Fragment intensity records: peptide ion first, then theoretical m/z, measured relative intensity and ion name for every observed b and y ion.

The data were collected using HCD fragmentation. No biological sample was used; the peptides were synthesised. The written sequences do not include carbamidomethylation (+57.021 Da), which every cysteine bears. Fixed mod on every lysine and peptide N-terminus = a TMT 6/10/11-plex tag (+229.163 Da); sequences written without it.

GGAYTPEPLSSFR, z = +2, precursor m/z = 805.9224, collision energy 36
175.119 ... 69 "y1"
287.192 ... 15 "b1"
322.187 ... 3 "y2"
344.213 ... 14 "b2"
409.219 ... 3 "y3"
415.250 ... 35 "b3"
496.251 ... 5 "y4"
578.314 ... 49 "b4"
679.361 ... 69 "b5"
706.388 ... 100 "y6"
905.457 ... 79 "b7"
932.484 ... 50 "y8"
1033.531 ... 11 "y9"
1115.593 ... 10 "b9"
1196.595 ... 14 "y10"
1202.625 ... 3 "b10"
1324.653 ... 11 "y12"
1436.726 ... 13 "b12"

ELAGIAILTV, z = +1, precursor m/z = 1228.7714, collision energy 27
359.213 ... 6 "b1"
472.297 ... 10 "b2"
543.334 ... 21 "b3"
600.355 ... 16 "b4"
713.440 ... 56 "b5"
784.477 ... 67 "b6"
870.566 ... 1 "y9"
897.561 ... 100 "b7"
1010.645 ... 82 "b8"
1111.692 ... 33 "b9"

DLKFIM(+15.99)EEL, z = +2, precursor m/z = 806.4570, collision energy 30
132.102 ... 5 "y1"
261.145 ... 1 "y2"
345.197 ... 57 "b1"
390.187 ... 2 "y3"
458.281 ... 13 "b2"
481.807 ... 55 "b4^2"
537.222 ... 6 "y4"
538.349 ... 100 "b5^2"
611.867 ... 40 "b6^2"
676.388 ... 46 "b7^2"
740.910 ... 85 "b8^2"
815.539 ... 11 "b3"
962.608 ... 7 "b4"
1075.692 ... 10 "b5"
1154.633 ... 3 "y7"
1267.717 ... 5 "y8"

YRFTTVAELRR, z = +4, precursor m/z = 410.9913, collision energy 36
175.119 ... 57 "y1"
222.656 ... 100 "y3^2"
275.171 ... 8 "b2^2"
322.696 ... 7 "y5^2"
372.230 ... 10 "y6^2"
393.234 ... 8 "b1"
399.229 ... 6 "b4^2"
422.754 ... 22 "y7^2"
444.304 ... 3 "y3"
449.753 ... 17 "b5^2"
473.277 ... 13 "y8^2"
489.615 ... 4 "b10^3"
499.287 ... 15 "b6^2"
534.806 ... 19 "b7^2"
546.812 ... 6 "y9^2"
599.327 ... 20 "b8^2"
644.384 ... 3 "y5"
898.498 ... 2 "b5"

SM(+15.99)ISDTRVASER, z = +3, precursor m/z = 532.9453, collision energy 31
175.119 ... 5 "y1"
409.728 ... 100 "y7^2"
561.299 ... 2 "y5"
711.858 ... 3 "b11^2"
779.381 ... 17 "b5"

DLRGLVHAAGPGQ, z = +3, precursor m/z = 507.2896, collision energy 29
147.076 ... 29 "y1"
204.098 ... 6 "y2"
301.151 ... 23 "y3"
307.695 ... 1 "b3^2"
345.197 ... 34 "b1"
358.172 ... 18 "y4"
392.748 ... 2 "b5^2"
429.209 ... 3 "y5"
442.282 ... 9 "b6^2"
458.281 ... 3 "b2"
500.246 ... 2 "y6"
510.811 ... 32 "b7^2"
546.330 ... 32 "b8^2"
581.848 ... 52 "b9^2"
588.336 ... 21 "y12^2"
610.359 ... 100 "b10^2"
637.305 ... 2 "y7"
658.885 ... 2 "b11^2"
687.396 ... 51 "b12^2"
883.556 ... 2 "b6"

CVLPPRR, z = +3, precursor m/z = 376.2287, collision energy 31
175.119 ... 100 "y1"
214.640 ... 3 "y3^2"
263.166 ... 21 "y4^2"
319.708 ... 7 "y5^2"
390.201 ... 43 "b1"
428.273 ... 15 "y3"
476.784 ... 3 "b6^2"
489.269 ... 59 "b2"
525.326 ... 28 "y4"
602.353 ... 22 "b3"
638.410 ... 3 "y5"

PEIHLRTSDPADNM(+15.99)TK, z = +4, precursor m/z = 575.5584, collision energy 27
239.165 ... 2 "y2^2"
312.683 ... 11 "y3^2"
353.708 ... 2 "b4^2"
369.704 ... 14 "y4^2"
376.276 ... 80 "y1"
426.905 ... 16 "b9^3"
456.266 ... 7 "b2"
459.256 ... 17 "b10^3"
477.323 ... 100 "y2"
482.935 ... 13 "b11^3"
511.263 ... 6 "y7^2"
521.277 ... 36 "b12^3"
559.292 ... 46 "b13^3"
569.350 ... 4 "b3"
608.303 ... 44 "b14^3"
624.359 ... 12 "y3"
639.854 ... 94 "b9^2"
641.986 ... 3 "b15^3"
688.380 ... 11 "b10^2"
723.899 ... 61 "b11^2"
738.402 ... 3 "y4"
781.412 ... 77 "b12^2"
838.434 ... 48 "b13^2"
853.429 ... 3 "y5"
911.951 ... 2 "b14^2"

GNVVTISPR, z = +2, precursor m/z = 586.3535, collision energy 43
175.119 ... 52 "y1"
272.172 ... 57 "y2"
287.192 ... 27 "b1"
359.204 ... 18 "y3"
401.235 ... 77 "b2"
500.303 ... 100 "b3"
573.336 ... 15 "y5"
599.371 ... 61 "b4"
700.419 ... 59 "b5"
771.472 ... 5 "y7"
813.503 ... 7 "b6"
885.515 ... 4 "y8"
900.535 ... 6 "b7"

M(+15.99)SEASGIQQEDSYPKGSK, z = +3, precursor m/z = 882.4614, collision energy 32
377.206 ... 6 "b1"
487.824 ... 56 "y5^2"
520.329 ... 12 "y3"
569.355 ... 12 "y6^2"
612.871 ... 100 "y7^2"
670.385 ... 19 "y8^2"
734.906 ... 6 "y9^2"
798.935 ... 6 "y10^2"
808.371 ... 6 "b6"
862.965 ... 6 "y11^2"
921.455 ... 12 "b7"
948.017 ... 6 "y13^2"
974.640 ... 31 "y5"
991.533 ... 6 "y14^2"
1027.052 ... 12 "y15^2"
1091.573 ... 6 "y16^2"
1135.089 ... 12 "y17^2"

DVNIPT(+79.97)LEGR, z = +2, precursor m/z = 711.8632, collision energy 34
175.119 ... 26 "y1"
232.140 ... 73 "y2"
345.197 ... 46 "b1"
361.183 ... 9 "y3"
444.266 ... 22 "b2"
474.267 ... 21 "y4"
558.308 ... 77 "b3"
671.393 ... 100 "b4"
768.445 ... 5 "b5"

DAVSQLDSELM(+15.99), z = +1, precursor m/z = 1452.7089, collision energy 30
166.053 ... 1 "y1"
279.137 ... 3 "y2"
345.197 ... 20 "b1"
416.234 ... 23 "b2"
495.212 ... 2 "y4"
515.303 ... 49 "b3"
602.335 ... 23 "b4"
723.323 ... 2 "y6"
730.393 ... 48 "b5"
843.477 ... 44 "b6"
851.382 ... 1 "y7"
938.414 ... 2 "y8"
958.504 ... 100 "b7"
1045.536 ... 23 "b8"
1108.519 ... 2 "y10"
1174.579 ... 74 "b9"
1287.663 ... 55 "b10"